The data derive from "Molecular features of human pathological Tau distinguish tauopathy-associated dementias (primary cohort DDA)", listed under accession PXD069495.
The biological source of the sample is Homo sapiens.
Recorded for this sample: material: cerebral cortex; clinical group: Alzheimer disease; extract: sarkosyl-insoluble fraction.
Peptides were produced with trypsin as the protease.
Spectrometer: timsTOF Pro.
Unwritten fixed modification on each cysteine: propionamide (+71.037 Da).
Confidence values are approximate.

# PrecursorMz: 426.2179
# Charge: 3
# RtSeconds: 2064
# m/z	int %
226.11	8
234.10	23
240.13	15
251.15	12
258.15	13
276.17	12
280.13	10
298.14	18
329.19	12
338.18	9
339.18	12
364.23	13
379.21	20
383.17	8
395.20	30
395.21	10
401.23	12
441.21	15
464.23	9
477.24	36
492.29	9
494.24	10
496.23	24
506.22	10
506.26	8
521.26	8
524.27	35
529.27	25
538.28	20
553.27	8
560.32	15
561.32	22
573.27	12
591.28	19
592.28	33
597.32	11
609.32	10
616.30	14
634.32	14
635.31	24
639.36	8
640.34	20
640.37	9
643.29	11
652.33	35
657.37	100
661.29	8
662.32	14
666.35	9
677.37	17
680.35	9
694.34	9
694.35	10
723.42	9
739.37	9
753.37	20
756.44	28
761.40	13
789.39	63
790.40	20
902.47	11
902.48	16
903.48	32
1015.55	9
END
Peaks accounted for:
m/z 524.27: y(4)
m/z 652.33: y(5)
m/z 789.39: y(6)
m/z 395.20: y(6)^2+
m/z 902.47: y(7)
m/z 1015.55: y(8)
m/z 753.37: b(6)
m/z 506.26: y(4)-H2O
m/z 634.32: y(5)-H2O
m/z 635.31: y(5)-NH3
m/z 364.23: LLH internal
m/z 492.29: LLHQ internal
m/z 506.22: QFTE internal
m/z 538.28: CLLH internal
What it could be:
- SCLLHQFTEK	very high, 99%
PTMs: only the fixed ones
Elemental formula: C56H89N15O17S
Explained intensity: 27%
Backbone bonds with an ion: 5 of 9
Protein's organism: Homo sapiens
Precursor neutral mass: 1275.632 Da
Order not shown by the fragments: S1-C2, F7-K10